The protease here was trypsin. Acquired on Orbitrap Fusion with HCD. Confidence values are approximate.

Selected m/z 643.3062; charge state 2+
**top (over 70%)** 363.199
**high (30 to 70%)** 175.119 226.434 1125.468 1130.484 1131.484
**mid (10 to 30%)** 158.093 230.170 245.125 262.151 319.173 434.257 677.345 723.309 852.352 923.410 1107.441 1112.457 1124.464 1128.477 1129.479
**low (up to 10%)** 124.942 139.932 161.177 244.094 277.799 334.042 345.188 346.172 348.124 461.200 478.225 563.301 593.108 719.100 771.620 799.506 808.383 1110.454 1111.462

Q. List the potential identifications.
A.
1. [TMTpro]-EENMDTSR (99%)

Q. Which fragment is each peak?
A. 158.093 y(1)-NH3; 175.119 y(1); 244.094 internal EN; 245.125 y(2)-NH3; 262.151 y(2); 345.188 y(3)-H2O; 346.172 y(3)-NH3; 348.124 internal MDT; 363.199 y(3); 434.257 b(1); 461.200 y(4)-NH3; 478.225 y(4); 563.301 b(2); 677.345 b(3); 723.309 y(6); 808.383 b(4); 852.352 y(7); 923.410 b(5)

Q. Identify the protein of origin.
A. Zyg-11 related, cell cycle regulator (Zer1, A0ABK0LLN4), residues 866 to 873.

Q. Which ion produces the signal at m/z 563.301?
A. m/z 563.301: b(2), the first 2 residues (EE), charge 1+.

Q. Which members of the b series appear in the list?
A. b1, b2, b3, b4 and b5.

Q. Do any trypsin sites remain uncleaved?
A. It has none.